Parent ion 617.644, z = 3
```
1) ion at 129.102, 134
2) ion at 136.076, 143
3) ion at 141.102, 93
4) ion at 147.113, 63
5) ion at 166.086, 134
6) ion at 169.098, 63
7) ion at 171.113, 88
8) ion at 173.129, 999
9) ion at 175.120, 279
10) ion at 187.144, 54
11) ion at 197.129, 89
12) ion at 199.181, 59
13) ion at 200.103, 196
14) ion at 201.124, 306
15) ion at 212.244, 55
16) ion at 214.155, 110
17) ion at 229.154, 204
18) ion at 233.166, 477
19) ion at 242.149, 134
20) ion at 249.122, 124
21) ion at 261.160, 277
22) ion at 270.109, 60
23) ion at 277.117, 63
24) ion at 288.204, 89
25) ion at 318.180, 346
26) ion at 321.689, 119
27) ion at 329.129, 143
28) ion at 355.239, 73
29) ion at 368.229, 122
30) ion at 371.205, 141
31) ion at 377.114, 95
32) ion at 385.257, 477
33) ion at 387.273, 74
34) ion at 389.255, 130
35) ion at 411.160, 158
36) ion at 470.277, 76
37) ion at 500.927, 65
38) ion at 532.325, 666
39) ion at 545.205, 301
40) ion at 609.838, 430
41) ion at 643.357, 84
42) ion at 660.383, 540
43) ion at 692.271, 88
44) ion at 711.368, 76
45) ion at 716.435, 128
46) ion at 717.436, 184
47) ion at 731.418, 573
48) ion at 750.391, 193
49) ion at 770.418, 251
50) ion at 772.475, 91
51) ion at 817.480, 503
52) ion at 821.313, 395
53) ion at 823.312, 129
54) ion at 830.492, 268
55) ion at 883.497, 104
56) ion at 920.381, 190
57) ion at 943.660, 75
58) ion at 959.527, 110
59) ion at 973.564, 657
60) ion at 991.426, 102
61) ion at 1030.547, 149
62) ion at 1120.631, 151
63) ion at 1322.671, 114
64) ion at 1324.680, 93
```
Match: SIPAC(cam)TDFEVAQFPLR - high, 99%
Monoisotopic mass: 1849.9033 Da
Bonds covered: 10 of 15
Protein: SPARC-like protein 1 (Sparcl1, P70663)
Species: Mus musculus
Order not shown by the fragments: S1-I2, P3-C5, T6-F8
Fragment assignments: {"173.129": "a2", "175.120": "y1", "201.124": "b2", "288.204": "y2", "329.129": "internal PAC(cam)", "368.229": "y3-NH3", "377.114": "internal C(cam)TD", "385.257": "y3", "532.325": "y4", "545.205": "internal PAC(cam)TD", "643.357": "y5-NH3", "660.383": "y5", "692.271": "internal PAC(cam)TDF", "731.418": "y6", "830.492": "y7", "959.527": "y8", "1322.671": "y11"}
Likely co-fragmented peptide: IFGVTTLDIVR, charge 2, m/z 617.37; its peaks: b2 261.160, b3 318.180, y3 387.273, y6 716.435, y7 817.480, y9 973.564, y10 1120.631

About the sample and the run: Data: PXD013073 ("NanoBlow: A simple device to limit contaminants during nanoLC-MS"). The sample derives from Mus musculus. The study tests a simple gas-curtain device (NanoBlow) that keeps contaminant ions out of the mass spectrometer inlet during nanoLC-MS. A mouse brain tryptic digest was injected repeatedly at two peptide loads to follow contaminant build-up and peptide identifications over many injections. Sample details: material: brain tryptic digest; dose: 100 ng peptide injected. Protease for the digest: trypsin. MS2 spectra: HCD, acquired on Q Exactive.